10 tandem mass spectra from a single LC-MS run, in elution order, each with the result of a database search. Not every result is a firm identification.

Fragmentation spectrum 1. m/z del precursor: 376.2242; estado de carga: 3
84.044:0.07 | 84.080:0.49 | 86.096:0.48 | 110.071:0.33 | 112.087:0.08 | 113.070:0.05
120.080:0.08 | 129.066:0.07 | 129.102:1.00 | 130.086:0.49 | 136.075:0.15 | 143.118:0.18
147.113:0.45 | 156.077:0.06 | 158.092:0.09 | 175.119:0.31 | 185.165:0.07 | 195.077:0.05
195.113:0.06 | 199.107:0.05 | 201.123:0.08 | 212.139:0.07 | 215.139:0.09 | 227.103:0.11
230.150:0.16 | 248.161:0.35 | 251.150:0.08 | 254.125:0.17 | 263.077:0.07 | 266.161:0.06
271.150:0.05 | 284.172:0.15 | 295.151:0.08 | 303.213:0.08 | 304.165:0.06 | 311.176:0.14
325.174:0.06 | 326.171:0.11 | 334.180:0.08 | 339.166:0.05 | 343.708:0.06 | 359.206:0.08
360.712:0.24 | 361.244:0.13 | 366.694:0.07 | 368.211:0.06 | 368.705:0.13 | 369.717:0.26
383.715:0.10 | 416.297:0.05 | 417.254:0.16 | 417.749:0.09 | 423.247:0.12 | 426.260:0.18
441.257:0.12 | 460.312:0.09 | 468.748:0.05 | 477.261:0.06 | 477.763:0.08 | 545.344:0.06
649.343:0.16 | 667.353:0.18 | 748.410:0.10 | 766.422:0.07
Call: NRK(+42.01)PEVITK
Estimated probability: 65%
Not ruled out: (+42.01)-NRKPEVITK [25%]
Peak identities under the best match: 147.11 = y1 | 248.16 = y2 | 361.24 = y3 | 460.31 = y4 | 343.71 = y6^2 | 271.15 = b2 | 441.26 = b3 | 667.35 = b5 | 334.18 = b5^2 | 766.42 = b6 | 383.72 = b6^2 | 129.10 = y1-H2O | 130.09 = y1-NH3 | 230.15 = y2-H2O | 254.13 = b2-NH3 | 423.25 = b3-H2O | 649.34 = b5-H2O | 325.17 = b5-H2O^2 | 748.41 = b6-H2O | 326.17 = PEV internal | 84.04 = E-H2O immonium | 84.08 = K-NH3 immonium | 86.10 = L/I immonium | 112.09 = R-NH3 immonium | 143.12 = K(ac) immonium

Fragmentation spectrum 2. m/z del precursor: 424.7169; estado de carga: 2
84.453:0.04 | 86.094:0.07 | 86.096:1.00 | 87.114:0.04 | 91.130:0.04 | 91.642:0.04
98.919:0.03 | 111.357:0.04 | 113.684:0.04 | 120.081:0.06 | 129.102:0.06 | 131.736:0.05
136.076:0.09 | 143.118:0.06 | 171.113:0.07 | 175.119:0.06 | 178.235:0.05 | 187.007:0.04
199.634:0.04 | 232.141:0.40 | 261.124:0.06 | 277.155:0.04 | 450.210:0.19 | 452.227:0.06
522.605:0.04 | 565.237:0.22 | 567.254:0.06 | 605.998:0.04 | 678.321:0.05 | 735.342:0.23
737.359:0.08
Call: KEHGYGR with an M+2 precursor
Estimated probability: 95%
Peak identities: 175.12 = y1 | 232.14 = y2 | 452.23 = b4 | 136.08 = Y immonium

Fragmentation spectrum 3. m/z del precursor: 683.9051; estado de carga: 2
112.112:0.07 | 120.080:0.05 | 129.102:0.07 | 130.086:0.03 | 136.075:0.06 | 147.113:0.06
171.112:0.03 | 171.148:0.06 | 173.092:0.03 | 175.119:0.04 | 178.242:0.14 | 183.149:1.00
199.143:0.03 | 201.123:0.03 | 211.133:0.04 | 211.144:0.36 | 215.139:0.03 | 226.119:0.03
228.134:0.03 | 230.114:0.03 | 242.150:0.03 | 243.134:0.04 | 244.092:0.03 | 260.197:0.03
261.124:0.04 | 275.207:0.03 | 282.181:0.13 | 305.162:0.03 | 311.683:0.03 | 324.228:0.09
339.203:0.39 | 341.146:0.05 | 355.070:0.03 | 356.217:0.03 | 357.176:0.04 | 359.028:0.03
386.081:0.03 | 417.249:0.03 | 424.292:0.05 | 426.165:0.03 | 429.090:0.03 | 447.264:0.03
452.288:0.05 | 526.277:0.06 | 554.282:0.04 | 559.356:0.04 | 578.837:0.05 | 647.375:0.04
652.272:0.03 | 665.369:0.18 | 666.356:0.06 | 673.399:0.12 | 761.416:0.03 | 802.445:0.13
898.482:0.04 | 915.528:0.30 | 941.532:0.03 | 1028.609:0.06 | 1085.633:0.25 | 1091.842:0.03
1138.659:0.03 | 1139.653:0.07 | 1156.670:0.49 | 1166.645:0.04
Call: (+26.02)-AIAGILENGNLKK
Estimated probability: 80%
Peak identities: 147.11 = y1 | 275.21 = y2 | 559.36 = y5 | 673.40 = y6 | 802.45 = y7 | 915.53 = y8 | 1028.61 = y9 | 1085.63 = y10 | 1156.67 = y11 | 578.84 = y11^2 | 211.14 = b2 | 282.18 = b3 | 339.20 = b4 | 452.29 = b5 | 129.10 = y1-H2O | 130.09 = y1-NH3 | 1138.66 = y11-H2O | 1139.65 = y11-NH3 | 183.15 = a2 | 424.29 = a5 | 171.11 = GI internal | 215.14 = LE-CO internal | 228.13 = NL internal | 242.15 = IAG internal | 243.13 = LE internal | 244.09 = EN internal | 356.22 = ILE internal | 357.18 = LEN internal

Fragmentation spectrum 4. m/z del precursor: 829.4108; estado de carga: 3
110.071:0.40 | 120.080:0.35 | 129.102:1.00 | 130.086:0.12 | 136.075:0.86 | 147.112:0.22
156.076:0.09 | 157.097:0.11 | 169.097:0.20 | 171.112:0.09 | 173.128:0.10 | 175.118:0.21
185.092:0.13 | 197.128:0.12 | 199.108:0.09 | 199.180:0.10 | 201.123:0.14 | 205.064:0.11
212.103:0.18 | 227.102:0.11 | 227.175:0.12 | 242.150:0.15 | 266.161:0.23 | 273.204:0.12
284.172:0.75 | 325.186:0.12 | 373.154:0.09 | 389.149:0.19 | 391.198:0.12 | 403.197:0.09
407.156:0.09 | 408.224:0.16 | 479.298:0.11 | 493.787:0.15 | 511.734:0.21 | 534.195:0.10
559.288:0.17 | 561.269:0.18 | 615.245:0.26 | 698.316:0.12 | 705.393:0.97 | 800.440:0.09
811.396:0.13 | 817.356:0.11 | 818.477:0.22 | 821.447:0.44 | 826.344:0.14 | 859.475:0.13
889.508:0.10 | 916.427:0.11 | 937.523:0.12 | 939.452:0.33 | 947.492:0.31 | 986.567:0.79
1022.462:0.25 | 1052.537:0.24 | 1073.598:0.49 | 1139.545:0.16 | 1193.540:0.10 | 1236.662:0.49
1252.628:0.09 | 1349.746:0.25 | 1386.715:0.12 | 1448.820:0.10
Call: YKGDYALQLLQNYVSNNW(+31.99)HK
Estimated probability: 35%
Peak identities: 147.11 = y1 | 284.17 = y2 | 817.36 = y6 | 916.43 = y7 | 1193.54 = y9 | 698.32 = b6 | 811.40 = b7 | 939.45 = b8 | 1052.54 = b9 | 129.10 = y1-H2O | 130.09 = y1-NH3 | 266.16 = y2-H2O | 407.16 = GDYA internal | 534.20 = SNNW(+31.99) internal | 110.07 = H immonium | 136.08 = Y immonium

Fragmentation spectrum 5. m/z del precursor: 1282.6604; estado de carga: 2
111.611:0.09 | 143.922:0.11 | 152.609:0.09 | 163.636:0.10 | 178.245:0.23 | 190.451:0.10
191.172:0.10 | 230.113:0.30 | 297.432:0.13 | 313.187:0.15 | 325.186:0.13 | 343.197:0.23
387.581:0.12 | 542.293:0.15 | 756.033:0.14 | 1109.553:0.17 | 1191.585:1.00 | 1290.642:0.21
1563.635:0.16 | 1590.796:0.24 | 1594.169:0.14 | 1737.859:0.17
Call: SAAIQAATLFATQVPLHTM(+31.99)QASFK
Estimated probability: 35%
Peak identities: 1191.59 = y10 | 1290.64 = y11 | 1590.80 = y14 | 1737.86 = y15 | 230.11 = b3 | 343.20 = b4 | 542.29 = b6 | 325.19 = b4-H2O | 313.19 = AIQ internal

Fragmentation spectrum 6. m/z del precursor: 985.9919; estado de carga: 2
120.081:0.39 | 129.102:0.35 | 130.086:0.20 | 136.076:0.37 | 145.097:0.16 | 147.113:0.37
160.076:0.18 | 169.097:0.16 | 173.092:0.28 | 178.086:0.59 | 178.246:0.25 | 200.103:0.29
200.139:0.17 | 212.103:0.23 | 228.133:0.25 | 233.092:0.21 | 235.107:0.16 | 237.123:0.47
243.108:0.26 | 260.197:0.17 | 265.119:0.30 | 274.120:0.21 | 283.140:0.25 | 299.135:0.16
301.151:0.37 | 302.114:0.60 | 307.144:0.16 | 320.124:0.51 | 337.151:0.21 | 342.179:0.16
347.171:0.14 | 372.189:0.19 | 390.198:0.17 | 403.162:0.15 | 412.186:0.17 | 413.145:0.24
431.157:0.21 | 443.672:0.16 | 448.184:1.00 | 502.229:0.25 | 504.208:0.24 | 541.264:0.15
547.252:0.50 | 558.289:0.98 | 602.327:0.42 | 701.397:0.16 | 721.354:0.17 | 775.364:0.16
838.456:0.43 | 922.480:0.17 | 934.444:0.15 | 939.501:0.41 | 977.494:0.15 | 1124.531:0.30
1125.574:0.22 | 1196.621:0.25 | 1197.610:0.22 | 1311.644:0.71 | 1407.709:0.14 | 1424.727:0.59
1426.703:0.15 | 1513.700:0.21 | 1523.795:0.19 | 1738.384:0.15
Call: (+42.01)-YNQVIDAWTHVNNNLK
Estimated probability: 85%
Peak identities: 147.11 = y1 | 260.20 = y2 | 602.33 = y5 | 701.40 = y6 | 838.46 = y7 | 939.50 = y8 | 1125.57 = y9 | 1196.62 = y10 | 1311.64 = y11 | 1424.73 = y12 | 1523.80 = y13 | 320.12 = b2 | 448.18 = b3 | 547.25 = b4 | 775.36 = b6 | 129.10 = y1-H2O | 130.09 = y1-NH3 | 922.48 = y8-NH3 | 1407.71 = y12-NH3 | 302.11 = b2-H2O | 431.16 = b3-NH3 | 178.09 = a1 | 200.14 = QV-CO internal | 228.13 = QV internal | 243.11 = NQ internal | 342.18 = NQV internal | 136.08 = Y immonium

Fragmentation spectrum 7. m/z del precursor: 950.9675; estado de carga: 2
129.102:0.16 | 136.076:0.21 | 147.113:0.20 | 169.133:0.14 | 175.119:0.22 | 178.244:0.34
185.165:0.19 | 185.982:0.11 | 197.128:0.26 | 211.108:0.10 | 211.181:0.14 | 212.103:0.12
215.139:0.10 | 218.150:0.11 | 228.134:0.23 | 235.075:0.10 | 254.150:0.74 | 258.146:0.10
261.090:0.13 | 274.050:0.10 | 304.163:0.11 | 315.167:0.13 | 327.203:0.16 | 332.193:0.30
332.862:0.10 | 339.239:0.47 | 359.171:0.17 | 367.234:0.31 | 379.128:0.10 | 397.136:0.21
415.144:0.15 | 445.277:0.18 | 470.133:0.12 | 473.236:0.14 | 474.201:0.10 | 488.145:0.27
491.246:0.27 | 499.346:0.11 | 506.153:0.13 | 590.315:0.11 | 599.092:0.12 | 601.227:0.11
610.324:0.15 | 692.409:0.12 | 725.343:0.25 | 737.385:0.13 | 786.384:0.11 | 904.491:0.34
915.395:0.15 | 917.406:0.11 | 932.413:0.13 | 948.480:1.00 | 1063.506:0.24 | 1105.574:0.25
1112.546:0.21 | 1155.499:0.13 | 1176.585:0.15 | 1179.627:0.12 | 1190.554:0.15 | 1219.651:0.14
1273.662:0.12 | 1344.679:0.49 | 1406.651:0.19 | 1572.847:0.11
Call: (+26.02)-IGGLQDDIDPNFVENTK
Estimated probability: 90%
Peak identities: 147.11 = y1 | 491.25 = y4 | 590.32 = y5 | 737.39 = y6 | 948.48 = y8 | 1063.51 = y9 | 1176.59 = y10 | 1406.65 = y12 | 197.13 = b2 | 254.15 = b3 | 367.23 = b4 | 610.32 = b6 | 725.34 = b7 | 129.10 = y1-H2O | 473.24 = y4-H2O | 169.13 = a2 | 339.24 = a4 | 228.13 = GGL internal | 359.17 = PNF internal | 474.20 = DPNF internal

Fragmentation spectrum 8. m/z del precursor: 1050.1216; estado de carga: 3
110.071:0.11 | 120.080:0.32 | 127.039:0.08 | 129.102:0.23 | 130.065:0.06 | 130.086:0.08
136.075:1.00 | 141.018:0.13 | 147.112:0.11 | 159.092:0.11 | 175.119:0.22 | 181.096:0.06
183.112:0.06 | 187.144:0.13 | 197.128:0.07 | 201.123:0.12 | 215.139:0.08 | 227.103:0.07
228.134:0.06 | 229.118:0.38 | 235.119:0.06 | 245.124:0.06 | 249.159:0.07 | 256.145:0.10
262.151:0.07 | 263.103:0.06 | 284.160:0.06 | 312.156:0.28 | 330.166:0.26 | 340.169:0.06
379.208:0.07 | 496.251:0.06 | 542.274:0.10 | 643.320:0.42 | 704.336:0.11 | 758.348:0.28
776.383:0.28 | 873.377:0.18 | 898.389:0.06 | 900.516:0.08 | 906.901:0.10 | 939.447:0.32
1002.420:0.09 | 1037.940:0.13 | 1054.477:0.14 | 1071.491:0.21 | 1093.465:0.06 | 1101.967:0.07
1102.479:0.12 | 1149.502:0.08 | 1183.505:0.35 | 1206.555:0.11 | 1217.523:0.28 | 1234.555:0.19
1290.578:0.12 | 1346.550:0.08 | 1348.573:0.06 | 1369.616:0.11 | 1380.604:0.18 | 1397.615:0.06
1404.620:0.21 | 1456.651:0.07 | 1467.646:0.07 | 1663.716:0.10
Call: LGRFDDFYGYYSPWYYDYPHYGFR with an M+1 precursor
Estimated probability: 90%
Peak identities: 175.12 = y1 | 379.21 = y3 | 542.27 = y4 | 340.17 = y5^2 | 776.38 = y6 | 939.45 = y7 | 1054.48 = y8 | 1217.52 = y9 | 1380.60 = y10 | 1663.72 = y12 | 704.34 = b6 | 1071.49 = b9 | 1234.56 = b10 | 1397.62 = b11 | 1206.56 = a10 | 1369.62 = a11 | 235.12 = PH internal | 263.10 = FD internal | 110.07 = H immonium | 120.08 = F immonium | 136.08 = Y immonium | 159.09 = W immonium

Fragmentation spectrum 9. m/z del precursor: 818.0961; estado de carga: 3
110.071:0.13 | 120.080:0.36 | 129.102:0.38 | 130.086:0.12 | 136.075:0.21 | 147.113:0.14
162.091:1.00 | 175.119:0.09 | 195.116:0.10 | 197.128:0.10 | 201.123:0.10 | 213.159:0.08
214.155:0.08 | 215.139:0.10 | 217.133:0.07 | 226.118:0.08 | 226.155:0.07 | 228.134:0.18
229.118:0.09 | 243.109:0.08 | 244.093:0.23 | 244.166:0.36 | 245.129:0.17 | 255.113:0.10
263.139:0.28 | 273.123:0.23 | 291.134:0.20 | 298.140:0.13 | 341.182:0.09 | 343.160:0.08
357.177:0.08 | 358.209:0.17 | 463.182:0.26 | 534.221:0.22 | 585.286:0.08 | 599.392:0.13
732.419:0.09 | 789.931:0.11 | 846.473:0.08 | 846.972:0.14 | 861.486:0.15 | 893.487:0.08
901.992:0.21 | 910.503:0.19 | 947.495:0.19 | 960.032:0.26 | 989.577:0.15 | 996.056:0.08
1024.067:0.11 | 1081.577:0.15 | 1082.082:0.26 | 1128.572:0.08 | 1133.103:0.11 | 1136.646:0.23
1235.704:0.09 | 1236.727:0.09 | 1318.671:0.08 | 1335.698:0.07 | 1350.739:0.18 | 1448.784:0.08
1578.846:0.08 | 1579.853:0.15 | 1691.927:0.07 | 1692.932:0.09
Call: (+42.01)-FTDGAVQLDLDVFKFDKINPK
Estimated probability: 85%
Peak identities: 147.11 = y1 | 244.17 = y2 | 358.21 = y3 | 599.39 = y5 | 861.49 = y7 | 989.58 = y8 | 1136.65 = y9 | 1235.70 = y10 | 1350.74 = y11 | 732.42 = y12^2 | 1578.85 = y13 | 789.93 = y13^2 | 1691.93 = y14 | 846.47 = y14^2 | 910.50 = y15^2 | 960.03 = y16^2 | 1024.07 = y18^2 | 1081.58 = y19^2 | 291.13 = b2 | 463.18 = b4 | 534.22 = b5 | 129.10 = y1-H2O | 130.09 = y1-NH3 | 226.16 = y2-H2O | 341.18 = y3-NH3 | 901.99 = y15-NH3^2 | 273.12 = b2-H2O | 162.09 = a1 | 263.14 = a2 | 201.12 = LD-CO internal | 228.13 = VQ internal | 229.12 = LD internal | 244.09 = DGA internal | 343.16 = DGAV internal | 357.18 = QLD internal | 120.08 = F immonium | 846.97 = y14^2 13C | 1082.08 = y19^2 13C | 1579.85 = y13 13C | 1692.93 = y14 13C

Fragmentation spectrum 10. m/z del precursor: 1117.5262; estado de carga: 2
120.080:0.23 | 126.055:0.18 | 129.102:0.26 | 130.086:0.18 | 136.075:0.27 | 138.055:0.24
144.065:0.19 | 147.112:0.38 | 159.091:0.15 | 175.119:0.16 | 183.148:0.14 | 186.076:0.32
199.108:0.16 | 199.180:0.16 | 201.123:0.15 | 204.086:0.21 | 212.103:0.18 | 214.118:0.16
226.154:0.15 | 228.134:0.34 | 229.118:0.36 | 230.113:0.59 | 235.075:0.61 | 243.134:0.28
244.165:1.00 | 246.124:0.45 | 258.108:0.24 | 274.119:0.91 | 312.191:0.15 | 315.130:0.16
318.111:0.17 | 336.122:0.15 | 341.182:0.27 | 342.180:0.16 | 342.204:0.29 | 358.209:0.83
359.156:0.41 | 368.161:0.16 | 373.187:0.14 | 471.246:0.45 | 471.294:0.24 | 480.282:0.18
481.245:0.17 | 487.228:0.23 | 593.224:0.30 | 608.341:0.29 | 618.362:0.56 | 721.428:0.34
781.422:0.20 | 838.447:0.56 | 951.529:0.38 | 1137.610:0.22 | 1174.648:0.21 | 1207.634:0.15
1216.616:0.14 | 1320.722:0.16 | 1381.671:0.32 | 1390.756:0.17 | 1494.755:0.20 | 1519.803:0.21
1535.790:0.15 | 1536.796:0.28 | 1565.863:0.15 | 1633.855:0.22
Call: AM(+31.99)TQEFIDEWLGYFINPK
Estimated probability: 90%
Peak identities: 147.11 = y1 | 244.17 = y2 | 358.21 = y3 | 471.29 = y4 | 618.36 = y5 | 781.42 = y6 | 838.45 = y7 | 951.53 = y8 | 1137.61 = y9 | 1381.67 = y11 | 1494.76 = y12 | 235.08 = b2 | 336.12 = b3 | 593.22 = b5 | 129.10 = y1-H2O | 130.09 = y1-NH3 | 226.15 = y2-H2O | 341.18 = y3-NH3 | 318.11 = b3-H2O | 201.12 = ID-CO internal | 212.10 = NP internal | 228.13 = IN internal | 229.12 = ID internal | 230.11 = TQ internal | 258.11 = QE internal | 359.16 = TQE internal | 368.16 = GYF internal | 481.25 = LGYF internal | 120.08 = F immonium | 136.08 = Y immonium | 159.09 = W immonium

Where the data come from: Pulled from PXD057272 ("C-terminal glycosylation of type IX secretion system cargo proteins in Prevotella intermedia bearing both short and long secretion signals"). Sample: Prevotella intermedia ATCC 25611 = DSM 20706. Recorded for this sample: strain: ATCC 25611; medium: brain-heart infusion and tryptic soy broth with hemin, vitamin K and cysteine; time: 24 h growth. Enzyme: trypsin. Data were collected on Orbitrap Fusion Lumos.